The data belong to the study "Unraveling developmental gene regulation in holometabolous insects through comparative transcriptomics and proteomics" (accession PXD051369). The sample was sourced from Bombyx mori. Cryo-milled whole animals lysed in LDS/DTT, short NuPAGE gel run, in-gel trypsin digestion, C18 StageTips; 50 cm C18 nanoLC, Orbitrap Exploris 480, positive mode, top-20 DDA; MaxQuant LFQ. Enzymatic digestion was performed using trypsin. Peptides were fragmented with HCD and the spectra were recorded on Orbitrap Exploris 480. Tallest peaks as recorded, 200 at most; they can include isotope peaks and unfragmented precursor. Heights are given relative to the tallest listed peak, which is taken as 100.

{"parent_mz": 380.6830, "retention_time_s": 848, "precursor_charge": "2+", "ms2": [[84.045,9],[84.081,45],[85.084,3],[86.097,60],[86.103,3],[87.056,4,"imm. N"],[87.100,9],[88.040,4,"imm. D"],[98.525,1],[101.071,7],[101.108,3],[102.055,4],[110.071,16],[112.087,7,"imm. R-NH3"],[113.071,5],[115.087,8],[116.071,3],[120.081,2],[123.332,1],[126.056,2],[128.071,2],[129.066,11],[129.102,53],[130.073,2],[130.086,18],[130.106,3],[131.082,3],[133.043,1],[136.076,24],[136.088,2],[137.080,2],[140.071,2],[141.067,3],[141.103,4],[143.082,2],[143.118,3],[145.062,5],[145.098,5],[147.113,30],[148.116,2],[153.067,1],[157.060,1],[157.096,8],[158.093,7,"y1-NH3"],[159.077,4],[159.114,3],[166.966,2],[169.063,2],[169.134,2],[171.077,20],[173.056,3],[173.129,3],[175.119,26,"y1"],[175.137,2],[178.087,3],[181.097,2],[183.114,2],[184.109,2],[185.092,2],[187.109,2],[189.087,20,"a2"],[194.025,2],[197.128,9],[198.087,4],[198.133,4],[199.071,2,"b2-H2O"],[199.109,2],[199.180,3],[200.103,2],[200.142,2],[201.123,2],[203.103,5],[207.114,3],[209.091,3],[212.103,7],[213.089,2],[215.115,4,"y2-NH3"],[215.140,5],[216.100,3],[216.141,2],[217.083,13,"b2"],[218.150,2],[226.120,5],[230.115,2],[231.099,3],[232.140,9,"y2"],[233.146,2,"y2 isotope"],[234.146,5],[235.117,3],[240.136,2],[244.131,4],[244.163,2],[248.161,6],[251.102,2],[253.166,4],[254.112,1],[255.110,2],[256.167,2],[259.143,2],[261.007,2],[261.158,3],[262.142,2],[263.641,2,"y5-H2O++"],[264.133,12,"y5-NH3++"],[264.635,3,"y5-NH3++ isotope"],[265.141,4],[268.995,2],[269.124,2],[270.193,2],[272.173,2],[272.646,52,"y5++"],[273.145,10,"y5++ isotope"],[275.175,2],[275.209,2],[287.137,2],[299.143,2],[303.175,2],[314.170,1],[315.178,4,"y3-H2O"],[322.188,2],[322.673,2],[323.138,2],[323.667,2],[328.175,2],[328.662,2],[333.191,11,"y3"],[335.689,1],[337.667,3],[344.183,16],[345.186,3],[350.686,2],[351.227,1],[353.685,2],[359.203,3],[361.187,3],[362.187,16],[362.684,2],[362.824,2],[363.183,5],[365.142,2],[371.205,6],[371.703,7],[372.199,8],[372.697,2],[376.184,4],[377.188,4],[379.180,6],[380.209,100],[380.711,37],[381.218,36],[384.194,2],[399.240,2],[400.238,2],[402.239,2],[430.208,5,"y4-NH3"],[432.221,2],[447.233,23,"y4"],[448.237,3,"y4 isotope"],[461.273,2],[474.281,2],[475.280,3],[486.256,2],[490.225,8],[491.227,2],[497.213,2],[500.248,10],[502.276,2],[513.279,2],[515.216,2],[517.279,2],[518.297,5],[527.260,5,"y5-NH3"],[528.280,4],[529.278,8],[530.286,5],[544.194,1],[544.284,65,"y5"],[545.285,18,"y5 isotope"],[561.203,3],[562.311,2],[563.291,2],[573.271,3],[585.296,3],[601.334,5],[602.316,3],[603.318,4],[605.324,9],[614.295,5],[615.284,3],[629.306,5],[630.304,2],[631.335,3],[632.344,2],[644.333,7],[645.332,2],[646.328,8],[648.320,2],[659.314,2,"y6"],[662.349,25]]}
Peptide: TDPNTGR
Estimated probability: 98%
Also possible: n/a
Mods: none | Molecular formula: C29H49N11O13 | Mass error: +0.4 ppm | Bond coverage: 6 of 6 | Protein match: RRM domain-containing protein (692750, A0A8R2C640) | Location: 76-82 | Order taken from the database: none
Probable second peptide in the scan: VGSAAQTK/2 at m/z 381.21, with y1 147.113, b2 157.096, b3 244.131, y2 248.161, y5 518.297, y6 605.324, y7 662.349